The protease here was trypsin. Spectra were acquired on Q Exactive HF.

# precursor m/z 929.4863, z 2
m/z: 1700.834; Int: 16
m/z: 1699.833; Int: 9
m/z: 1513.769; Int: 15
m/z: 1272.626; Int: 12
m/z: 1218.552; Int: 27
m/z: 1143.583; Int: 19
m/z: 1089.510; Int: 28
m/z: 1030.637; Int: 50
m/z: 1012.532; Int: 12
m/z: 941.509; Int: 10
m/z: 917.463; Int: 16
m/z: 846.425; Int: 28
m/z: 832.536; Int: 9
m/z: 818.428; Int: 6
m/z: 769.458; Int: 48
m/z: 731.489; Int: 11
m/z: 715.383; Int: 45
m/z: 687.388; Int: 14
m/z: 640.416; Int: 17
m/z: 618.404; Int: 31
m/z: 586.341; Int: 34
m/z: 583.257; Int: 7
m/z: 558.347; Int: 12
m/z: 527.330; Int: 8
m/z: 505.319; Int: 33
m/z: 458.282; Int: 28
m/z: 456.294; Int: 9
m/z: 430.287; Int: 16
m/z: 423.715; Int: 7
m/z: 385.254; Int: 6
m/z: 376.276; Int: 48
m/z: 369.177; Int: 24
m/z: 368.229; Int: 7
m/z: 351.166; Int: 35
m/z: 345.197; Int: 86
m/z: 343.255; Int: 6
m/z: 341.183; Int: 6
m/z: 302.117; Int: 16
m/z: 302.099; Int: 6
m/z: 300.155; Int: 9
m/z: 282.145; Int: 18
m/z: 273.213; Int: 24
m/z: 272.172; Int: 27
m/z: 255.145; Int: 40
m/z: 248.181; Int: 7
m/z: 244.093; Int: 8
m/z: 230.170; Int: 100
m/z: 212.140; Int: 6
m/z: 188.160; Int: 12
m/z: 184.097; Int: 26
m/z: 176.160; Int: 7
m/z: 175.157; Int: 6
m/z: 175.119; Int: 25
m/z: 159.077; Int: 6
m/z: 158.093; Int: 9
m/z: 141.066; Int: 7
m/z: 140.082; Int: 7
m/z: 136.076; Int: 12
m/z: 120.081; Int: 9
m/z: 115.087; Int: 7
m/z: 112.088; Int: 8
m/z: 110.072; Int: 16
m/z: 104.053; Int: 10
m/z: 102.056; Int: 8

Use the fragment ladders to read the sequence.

A precursor at m/z 929.4863 with charge 2+ means a neutral mass of 1856.958 Da.

y series from the C-terminal end, starting value H2O + H+ (19.018):
y1 175.119: +156.101 = R
y2 272.172: +97.053 = P
y3 385.254: +113.082 = L/I
y4 456.294: +71.040 = A
y5 527.330: +71.036 = A
y6 640.416: +113.086 = L/I
y7 769.458: +129.042 = E
y9 941.509: +172.051 = tentatively D + G, order unknown
y11 1143.583: +202.074 = tentatively A + M, or D + S, order unknown
y12 1272.626: +129.043 = E
y14 1513.769: +241.143 = tentatively L/I + Q, order unknown
From the last y ion up to MH+: 344.20 = D with the terminal +229.16

The b series goes from the N-terminus, and its starting value is a proton (1.007):
b1 345.197: +344.190 = D with the terminal +229.16
b2 458.282: +113.085 = L/I
b3 586.341: +128.059 = Q
b4 715.383: +129.042 = E
b5 846.425: +131.042 = M
b6 917.463: +71.038 = A
b8 1089.510: +172.047 = tentatively D + G, order unknown
b9 1218.552: +129.042 = E

That gives [TMT6plex]-DLQEMA(172.047 Da)ELAALPR; these steps do not settle the rest. L = Leu or Ile.

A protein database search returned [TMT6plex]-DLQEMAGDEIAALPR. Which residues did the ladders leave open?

172.047 Da is GD, whose residues add up to 172.048.
Its calculated mass is 1856.951 Da, and the precursor gives 1856.958.

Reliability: 99%
Assigned peaks:
tag ion: 230.17
b_1: 345.20
y_7: 769.46
b_4: 715.38
y_2-NH3: 255.15
b_3: 586.34
b_2: 458.28
b_5: 846.43
b_8: 1089.51
b_9: 1218.55
y_2: 272.17
y_1: 175.12
y_11: 1143.58
y_6: 640.42
a_2: 430.29
b_6: 917.46
y_14: 1513.77
a_4: 687.39
y_12: 1272.63
a_3: 558.35
Imm-M: 104.05
y_9: 941.51
y_1-NH3: 158.09
y_4: 456.29
y_5: 527.33
Imm-R-NH3: 112.09
int AGD: 244.09
Imm-E: 102.06
y_3-NH3: 368.23
y_3: 385.25
a_5: 818.43
int GDE: 302.10